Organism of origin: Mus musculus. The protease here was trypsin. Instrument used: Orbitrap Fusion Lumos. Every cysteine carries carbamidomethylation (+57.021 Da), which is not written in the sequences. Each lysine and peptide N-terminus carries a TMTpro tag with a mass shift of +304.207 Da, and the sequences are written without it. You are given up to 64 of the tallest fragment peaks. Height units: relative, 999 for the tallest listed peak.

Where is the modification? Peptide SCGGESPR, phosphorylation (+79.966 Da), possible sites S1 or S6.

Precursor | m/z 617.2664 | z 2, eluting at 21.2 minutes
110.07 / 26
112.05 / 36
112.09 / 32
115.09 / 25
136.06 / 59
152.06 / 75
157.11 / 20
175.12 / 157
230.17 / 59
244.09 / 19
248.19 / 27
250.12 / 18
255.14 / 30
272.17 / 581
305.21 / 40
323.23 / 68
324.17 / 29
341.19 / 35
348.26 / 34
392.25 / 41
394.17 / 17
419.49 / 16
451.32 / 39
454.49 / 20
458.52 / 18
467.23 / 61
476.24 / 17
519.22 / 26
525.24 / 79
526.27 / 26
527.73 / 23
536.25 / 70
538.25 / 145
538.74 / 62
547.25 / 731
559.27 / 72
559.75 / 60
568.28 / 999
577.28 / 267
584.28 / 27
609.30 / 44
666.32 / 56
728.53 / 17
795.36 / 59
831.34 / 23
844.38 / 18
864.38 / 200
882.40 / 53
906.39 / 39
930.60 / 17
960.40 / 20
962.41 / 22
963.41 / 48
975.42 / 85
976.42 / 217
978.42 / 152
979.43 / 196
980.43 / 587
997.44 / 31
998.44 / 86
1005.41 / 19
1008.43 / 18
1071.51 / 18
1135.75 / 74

What is seen for b3 at 609.30, b4 at 666.32 and b5 at 795.36 fits S6 and does not fit S1. S6 carries the modification: SCGGES(ph)PR.

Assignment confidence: 0.99
Fragment annotation: 112.09: imm R-NH3; 157.11: y1-H2O; 175.12: y1; 244.09: internal-GGE; 255.14: y2-NH3; 272.17: y2; 305.21: whole tag; 341.19: y3-H3PO4; 392.25: b1; 568.28: parent-H3PO4^2; 584.28: y6-H3PO4; 609.30: b3; 666.32: b4; 795.36: b5; 864.38: b6-H3PO4